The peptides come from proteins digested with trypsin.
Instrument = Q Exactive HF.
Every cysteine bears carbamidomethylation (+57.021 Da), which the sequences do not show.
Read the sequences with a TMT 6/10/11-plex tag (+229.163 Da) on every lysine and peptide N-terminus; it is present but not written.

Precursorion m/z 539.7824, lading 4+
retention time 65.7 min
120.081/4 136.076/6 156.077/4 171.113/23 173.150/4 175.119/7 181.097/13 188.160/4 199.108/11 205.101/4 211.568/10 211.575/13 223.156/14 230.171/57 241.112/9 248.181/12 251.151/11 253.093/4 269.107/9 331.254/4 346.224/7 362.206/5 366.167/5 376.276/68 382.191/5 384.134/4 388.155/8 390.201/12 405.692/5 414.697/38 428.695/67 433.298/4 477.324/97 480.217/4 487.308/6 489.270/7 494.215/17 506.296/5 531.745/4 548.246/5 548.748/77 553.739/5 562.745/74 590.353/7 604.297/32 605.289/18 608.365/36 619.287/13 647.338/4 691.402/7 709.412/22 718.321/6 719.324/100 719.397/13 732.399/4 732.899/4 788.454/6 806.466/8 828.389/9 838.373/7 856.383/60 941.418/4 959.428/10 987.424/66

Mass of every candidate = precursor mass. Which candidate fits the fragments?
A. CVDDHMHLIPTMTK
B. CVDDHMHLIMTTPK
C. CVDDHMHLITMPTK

Answer: A

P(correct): 99%
Annotation:
376.276 y1
477.324 y2
608.365 y3
709.412 y4
806.466 y5
719.397 y10^2+
390.201 b1
489.270 b2
604.297 b3
719.324 b4
856.383 b5
428.695 b5^2+
987.424 b6
494.215 b6^2+
562.745 b7^2+
619.287 b8^2+
590.353 y3-H2O
691.402 y4-H2O
788.454 y5-H2O
838.373 b5-H2O
553.739 b7-H2O^2+
362.206 a1
828.389 a5
959.428 a6
171.113 internal PT-CO
181.097 internal PT-H2O
199.108 internal PT
223.156 internal HL-CO
241.112 internal HM-CO
251.151 internal HL
253.093 internal DH
269.107 internal HM
382.191 internal MHL
384.134 internal DHM
230.171 tag ion